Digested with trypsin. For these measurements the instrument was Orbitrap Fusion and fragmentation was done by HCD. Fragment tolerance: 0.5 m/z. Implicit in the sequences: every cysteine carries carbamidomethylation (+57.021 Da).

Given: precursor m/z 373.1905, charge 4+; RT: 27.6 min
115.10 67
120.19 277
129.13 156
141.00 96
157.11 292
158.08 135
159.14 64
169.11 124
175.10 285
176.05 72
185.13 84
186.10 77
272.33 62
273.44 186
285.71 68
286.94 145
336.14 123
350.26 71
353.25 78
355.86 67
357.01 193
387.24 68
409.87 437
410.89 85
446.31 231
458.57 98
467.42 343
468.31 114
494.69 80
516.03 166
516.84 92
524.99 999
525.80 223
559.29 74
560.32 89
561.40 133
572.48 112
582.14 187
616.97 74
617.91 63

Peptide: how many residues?
It has 13 residues.

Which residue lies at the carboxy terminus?
Arginine (R).

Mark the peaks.
F immonium at 120.19; y1-18 at 157.11; b2-18 at 169.11; y1 at 175.10; y8^3 at 350.26; y3 at 387.24; y6^2 at 409.87; y7^2 at 467.42; y8^2 at 524.99; y10^2 at 616.97

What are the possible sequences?
EGAAIDDFKRPDR
Match probability: 98%

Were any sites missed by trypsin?
Cleavage did not occur after K9; the total is 1.

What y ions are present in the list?
y1, y3, y6, y7, y8 and y10.

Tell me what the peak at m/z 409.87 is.
The annotation at m/z 409.87 is y6^2, which stands for the last 6 residues (FKRPDR), charge 2+.